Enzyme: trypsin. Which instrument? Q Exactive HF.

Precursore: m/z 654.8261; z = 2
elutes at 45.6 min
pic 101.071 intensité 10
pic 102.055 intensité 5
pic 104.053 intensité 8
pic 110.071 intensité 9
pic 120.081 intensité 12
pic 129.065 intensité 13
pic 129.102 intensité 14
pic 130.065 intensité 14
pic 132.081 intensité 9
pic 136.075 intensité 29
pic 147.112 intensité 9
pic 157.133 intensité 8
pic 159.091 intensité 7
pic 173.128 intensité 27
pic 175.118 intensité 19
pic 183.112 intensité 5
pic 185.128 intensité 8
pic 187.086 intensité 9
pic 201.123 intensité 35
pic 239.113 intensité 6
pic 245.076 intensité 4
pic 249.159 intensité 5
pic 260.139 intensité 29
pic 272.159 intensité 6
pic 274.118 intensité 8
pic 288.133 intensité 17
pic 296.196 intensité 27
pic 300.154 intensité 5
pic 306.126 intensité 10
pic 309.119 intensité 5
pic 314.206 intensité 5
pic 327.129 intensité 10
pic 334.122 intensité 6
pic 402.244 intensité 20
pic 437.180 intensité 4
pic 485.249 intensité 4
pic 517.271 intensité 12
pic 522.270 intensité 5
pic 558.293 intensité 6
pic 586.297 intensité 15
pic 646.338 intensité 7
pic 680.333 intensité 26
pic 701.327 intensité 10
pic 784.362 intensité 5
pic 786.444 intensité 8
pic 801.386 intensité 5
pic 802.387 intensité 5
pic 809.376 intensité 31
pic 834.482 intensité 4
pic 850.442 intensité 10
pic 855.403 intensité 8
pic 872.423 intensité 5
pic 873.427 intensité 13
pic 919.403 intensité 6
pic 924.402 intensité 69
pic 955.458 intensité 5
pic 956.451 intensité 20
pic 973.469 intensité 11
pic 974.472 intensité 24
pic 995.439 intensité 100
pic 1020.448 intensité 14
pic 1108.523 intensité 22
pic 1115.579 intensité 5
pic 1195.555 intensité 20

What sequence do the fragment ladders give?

A neutral mass of 1307.638 Da follows from the precursor at m/z 654.8261 with charge 2+.

Stepping through the y ions from the C-terminus, beginning from water plus a proton (19.018):
y1 175.118: +156.100 = R
y3 402.244: +227.126 = a gap, perhaps A + R, or L/I + N, or Q + V
y4 517.271: +115.027 = D
y5 680.333: +163.062 = Y
y6 809.376: +129.043 = E
y7 924.402: +115.026 = D
y8 995.439: +71.037 = A
y9 1108.523: +113.084 = L/I
y10 1195.555: +87.032 = S
Taking the last y ion from MH+ leaves 113.09 = L/I

b ions: N-terminus first, starting mass one proton (1.007):
b2 201.123: +200.116 = a gap, perhaps L/I + S, or T + V
b3 314.206: +113.083 = L/I

Partial sequence: LSLADEYD{227.126}R. L stands for leucine or isoleucine, which have the same mass.

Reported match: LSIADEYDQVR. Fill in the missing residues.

227.126: QV, 227.127 by calculation
Its calculated mass is 1307.636 Da, and the precursor gives 1307.638.

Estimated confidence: 99%
Peak assignments: 101.071: imm. Q, 102.055: imm. E, 136.075: imm. Y, 157.133: IA-CO internal, 173.128: a2, 175.118: y1, 183.112: b2-H2O, 185.128: IA internal, 201.123: b2, 245.076: DE internal, 272.159: SIA internal, 296.196: b3-H2O, 300.154: IAD internal, 314.206: b3, 402.244: y3, 517.271: y4, 680.333: y5, 809.376: y6, 924.402: y7, 995.439: y8, 1108.523: y9, 1195.555: y10